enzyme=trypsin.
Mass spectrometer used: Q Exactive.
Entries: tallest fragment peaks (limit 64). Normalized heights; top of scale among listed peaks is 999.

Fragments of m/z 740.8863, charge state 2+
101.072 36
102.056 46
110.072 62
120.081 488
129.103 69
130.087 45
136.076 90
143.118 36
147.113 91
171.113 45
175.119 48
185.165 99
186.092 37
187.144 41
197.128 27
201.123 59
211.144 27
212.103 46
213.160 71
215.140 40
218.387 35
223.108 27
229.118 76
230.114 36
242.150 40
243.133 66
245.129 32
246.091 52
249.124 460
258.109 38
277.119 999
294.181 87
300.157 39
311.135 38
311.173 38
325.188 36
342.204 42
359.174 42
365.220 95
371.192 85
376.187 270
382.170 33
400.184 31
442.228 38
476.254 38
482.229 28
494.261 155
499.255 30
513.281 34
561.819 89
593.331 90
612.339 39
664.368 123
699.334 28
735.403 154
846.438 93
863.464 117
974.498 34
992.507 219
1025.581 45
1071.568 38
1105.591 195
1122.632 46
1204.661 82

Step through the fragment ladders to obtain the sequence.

With m/z 740.8863 and charge 2+, the precursor has a neutral mass of 1479.758 Da.

y series from the C-terminal end, starting value H2O + H+ (19.018):
y1 147.113: +128.095 = K
y2 294.181: +147.068 = F
y3 365.220: +71.039 = A
y4 494.261: +129.041 = E
y5 593.331: +99.070 = V
y6 664.368: +71.037 = A
y7 735.403: +71.035 = A
y8 863.464: +128.061 = Q
y9 992.507: +129.043 = E
y10 1105.591: +113.084 = L/I
y11 1204.661: +99.070 = V
Difference between MH+ and the last y ion: 276.10 = a mass that would fit E + F

The b-ion series, read from the N-terminus, with a start of 1.007 (one proton):
b2 277.119: +276.112 = a mass that would fit E + F
b3 376.187: +99.068 = V

Together the steps give (276.112 Da)VLEQAAVEAFK, with each open stretch written as its mass. Leu and Ile weigh the same, so both are written L.

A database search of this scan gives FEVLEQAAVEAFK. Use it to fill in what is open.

276.112 = FE (calculated 276.111)
Total: 1479.761 Da calculated, 1479.758 Da from the precursor.

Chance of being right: 0.99
Labelled peaks: 101.072 is immonium Q, 102.056 is immonium E, 120.081 is immonium F, 129.103 is y1-18, 130.087 is y1-17, 143.118 is AV-28 internal, 147.113 is y1, 171.113 is AV internal, 185.165 is VL-28 internal, 201.123 is EV-28 internal, 213.160 is VL internal, 215.140 is LE-28 internal, 229.118 is EV internal, 230.114 is EQ-28 internal, 242.150 is AAV internal, 243.133 is LE internal, 249.124 is a2, 258.109 is EQ internal, 277.119 is b2, 294.181 is y2, 300.157 is AVE internal, 342.204 is EVL internal, 365.220 is y3, 371.192 is LEQ internal, 376.187 is b3, 400.184 is EQAA internal, 442.228 is LEQA internal, 476.254 is y4-18, 494.261 is y4, 593.331 is y5, 664.368 is y6, 735.403 is y7, 846.438 is y8-17, 863.464 is y8, 974.498 is y9-18, 992.507 is y9, 1105.591 is y10, 1204.661 is y11